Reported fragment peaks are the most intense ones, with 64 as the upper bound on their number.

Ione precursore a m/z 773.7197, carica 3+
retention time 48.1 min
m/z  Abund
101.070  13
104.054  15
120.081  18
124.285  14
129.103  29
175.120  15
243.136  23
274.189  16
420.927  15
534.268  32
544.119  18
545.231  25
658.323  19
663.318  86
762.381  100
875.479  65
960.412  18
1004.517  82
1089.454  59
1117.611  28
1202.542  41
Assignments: 175.12 = y1 +R, 274.19 = y2 +V, 534.27 = y4 +ME, 663.32 = y5 +E, 762.38 = y6 +V, 875.48 = y7 +L, 1004.52 = y8 +E, 1117.61 = y9 +L, 960.41 = b9, 1089.45 = b10 +E, 545.23 = b10^2+, 1202.54 = b11 +L, 658.32 = b12^2+ +L, 243.14 = int EL, 104.05 = M immonium
Matches:
1. NKADMVDDAELLELVEMEVR: firm
Precursor error: +10.3 ppm | Intensity explained: 85% | Cleavages seen: 10 of 19 | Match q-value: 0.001 | Cleavage: one end was not made by the enzyme | Order taken from the database: N1-A9, M17-E18

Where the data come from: Species sampled: Desulfofundulus sp. TPOSR. Sample details: strain: TPOSR (DSM 110707); genome: GCF_011393055.1; material: cells; treatment: methanol (20 mM) as electron donor; time: mid-exponential phase. Proteins were proteolysed with trypsin. Instrument: Orbitrap Exploris 480; fragmentation: HCD.